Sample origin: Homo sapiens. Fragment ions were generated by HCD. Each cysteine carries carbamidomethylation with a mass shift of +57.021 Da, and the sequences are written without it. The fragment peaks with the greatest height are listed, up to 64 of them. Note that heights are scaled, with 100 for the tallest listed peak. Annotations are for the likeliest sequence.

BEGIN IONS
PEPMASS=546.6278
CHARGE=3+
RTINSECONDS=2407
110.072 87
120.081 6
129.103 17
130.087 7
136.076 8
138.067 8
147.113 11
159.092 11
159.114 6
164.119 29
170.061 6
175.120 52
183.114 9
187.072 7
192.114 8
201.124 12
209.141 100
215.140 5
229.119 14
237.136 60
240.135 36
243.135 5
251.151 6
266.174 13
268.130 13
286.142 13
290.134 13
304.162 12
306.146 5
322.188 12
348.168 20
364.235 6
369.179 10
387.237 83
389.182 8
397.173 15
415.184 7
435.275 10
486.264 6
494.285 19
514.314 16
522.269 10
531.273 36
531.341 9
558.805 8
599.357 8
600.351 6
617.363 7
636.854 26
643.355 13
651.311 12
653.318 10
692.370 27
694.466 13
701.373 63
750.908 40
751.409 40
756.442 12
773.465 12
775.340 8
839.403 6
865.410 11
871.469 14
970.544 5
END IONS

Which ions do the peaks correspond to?
175.120 y1; 531.341 y4; 266.174 y4++; 773.465 y6; 387.237 y6++; 494.285 y8++; 558.805 y9++; 636.854 y11++; 701.373 y12++; 750.908 y13++; 237.136 b2; 522.269 b5; 651.311 b6; 865.410 b8; 514.314 y4-NH3; 643.355 y5-NH3; 756.442 y6-NH3; 871.469 y7-NH3; 970.544 y8-NH3; 692.370 y12-H2O++; 348.168 b3-H2O; 209.141 a2; 183.114 SI-H2O internal; 187.072 EG internal; 201.124 SI internal; 215.140 LE-CO internal; 229.119 VE internal; 243.135 LE internal; 268.130 VEG-H2O internal; 286.142 VEG internal; 415.184 EGVE internal; 110.072 immonium H; 751.409 y13++ iso1

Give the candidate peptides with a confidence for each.
1. HVEGVEVDLESIRR (confidence 99%)

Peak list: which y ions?
y1, y4, y6, y8, y9, y11, y12 and y13.

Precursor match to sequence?
Taking 546.6250 as the calculated m/z, the error equals +5.1 ppm.

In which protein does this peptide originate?
N-acetylgalactosaminyltransferase 7 (GALNT7, Q86SF2), residues 74 to 87.

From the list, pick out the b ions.
b2, b5, b6 and b8.